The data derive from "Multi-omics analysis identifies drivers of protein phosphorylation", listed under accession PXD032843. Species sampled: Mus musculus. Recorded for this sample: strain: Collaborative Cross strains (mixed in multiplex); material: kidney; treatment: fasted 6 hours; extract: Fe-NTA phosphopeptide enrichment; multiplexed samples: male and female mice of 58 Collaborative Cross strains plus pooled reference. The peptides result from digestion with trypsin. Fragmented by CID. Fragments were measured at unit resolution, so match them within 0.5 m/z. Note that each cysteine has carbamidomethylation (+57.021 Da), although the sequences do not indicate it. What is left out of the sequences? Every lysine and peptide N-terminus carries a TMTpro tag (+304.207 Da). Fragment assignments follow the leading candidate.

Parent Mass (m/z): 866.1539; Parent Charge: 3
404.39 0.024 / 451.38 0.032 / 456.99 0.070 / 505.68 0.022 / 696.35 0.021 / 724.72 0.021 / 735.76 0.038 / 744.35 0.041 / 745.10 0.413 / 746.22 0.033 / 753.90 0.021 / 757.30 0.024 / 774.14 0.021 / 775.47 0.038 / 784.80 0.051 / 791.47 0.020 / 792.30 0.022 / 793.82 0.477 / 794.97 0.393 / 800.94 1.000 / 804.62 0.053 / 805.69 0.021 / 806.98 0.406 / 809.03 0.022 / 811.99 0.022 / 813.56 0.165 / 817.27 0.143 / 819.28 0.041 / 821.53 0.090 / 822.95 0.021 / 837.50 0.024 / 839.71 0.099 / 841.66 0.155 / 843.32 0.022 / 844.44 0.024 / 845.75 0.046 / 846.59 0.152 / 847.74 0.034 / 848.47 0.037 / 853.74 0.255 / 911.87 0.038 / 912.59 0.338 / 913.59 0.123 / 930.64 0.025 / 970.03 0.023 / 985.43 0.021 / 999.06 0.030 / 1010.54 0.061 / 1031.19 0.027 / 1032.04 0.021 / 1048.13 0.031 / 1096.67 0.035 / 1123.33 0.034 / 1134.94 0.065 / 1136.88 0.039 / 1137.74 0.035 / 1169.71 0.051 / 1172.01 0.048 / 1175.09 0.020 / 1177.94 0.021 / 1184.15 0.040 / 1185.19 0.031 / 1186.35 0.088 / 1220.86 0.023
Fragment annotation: b1 (404.39) | y1 (451.38) | b6-H3PO4++ (456.99) | y9-H3PO4++ or y8++ (745.10) | y5-H2O (775.47) | y9++ (793.82) | b10-H3PO4++ (853.74) | b6-H3PO4 (912.59) | b6-H3PO4 isotope (913.59) | b6 (1010.54) | y14-H3PO4++ (1048.13)
Call: VAVVRT(+79.97)PPKS(+79.97)PSASK (prob. 0.70) or VAVVRT(+79.97)PPKSPSAS(+79.97)K (prob. 0.10) or VAVVRT(+79.97)PPKSPS(+79.97)ASK (prob. 0.10)
Positional isomers that this scan does not fully resolve.
Protein's organism: Mus musculus
Observed mass: 2595.440 Da